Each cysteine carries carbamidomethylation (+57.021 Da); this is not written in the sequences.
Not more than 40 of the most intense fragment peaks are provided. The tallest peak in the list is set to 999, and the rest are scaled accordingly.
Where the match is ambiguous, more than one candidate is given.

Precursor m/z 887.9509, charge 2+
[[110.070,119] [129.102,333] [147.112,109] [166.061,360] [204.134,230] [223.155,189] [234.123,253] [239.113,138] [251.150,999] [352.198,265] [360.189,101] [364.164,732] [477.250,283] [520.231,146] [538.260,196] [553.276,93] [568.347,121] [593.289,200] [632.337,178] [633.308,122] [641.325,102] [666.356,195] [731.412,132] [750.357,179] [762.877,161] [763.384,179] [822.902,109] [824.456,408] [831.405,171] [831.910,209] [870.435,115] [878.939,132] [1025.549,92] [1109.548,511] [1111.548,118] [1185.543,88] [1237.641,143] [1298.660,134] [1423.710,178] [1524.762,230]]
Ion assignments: 251.150 is b(2)+, 364.164 is y(3)+, 1109.548 is y(9)+, 129.102 is y(1)-H2O+, 477.250 is y(4)+, 352.198 is b(3)+, 204.134 is y(2)+, 1524.762 is y(13)+, 831.910 is y(14)++ iso1, 593.289 is b(10)++, 538.260 is b(5)+, 666.356 is b(6)+, 223.155 is a(2)+, 750.357 is y(6)+, 763.384 is y(13)++ iso1, 1423.710 is y(12)+, 831.405 is y(14)++, 762.877 is y(13)++, 1237.641 is y(10)+, 239.113 is int HT, 1298.660 is b(11)+, 878.939 is precursor-H2O++, 633.308 is int PYVCI, 110.070 is imm. H, 147.112 is y(1)+, 822.902 is y(14)-NH3++, 641.325 is b(11)-NH3++, 360.189 is int PYV, 1025.549 is b(9)+
Top candidate: IHTGEKPYVCIICGK
Reliability: 99%
Could also be: nothing close
Modifications: only the fixed ones
Molecular formula: C78H127N21O22S2
Monoisotopic mass: 1773.8906 Da
Intensity explained: 77%
Bonds covered: 11 of 14
Measured neutral mass: 1773.887 Da
Order not shown by the fragments: G4-E5, P7-V9

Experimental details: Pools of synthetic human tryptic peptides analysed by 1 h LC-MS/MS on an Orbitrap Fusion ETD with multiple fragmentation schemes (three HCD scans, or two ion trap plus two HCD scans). Experimental condition: run type: standard. Dissociation method: HCD. Origin: chemical peptide synthesis.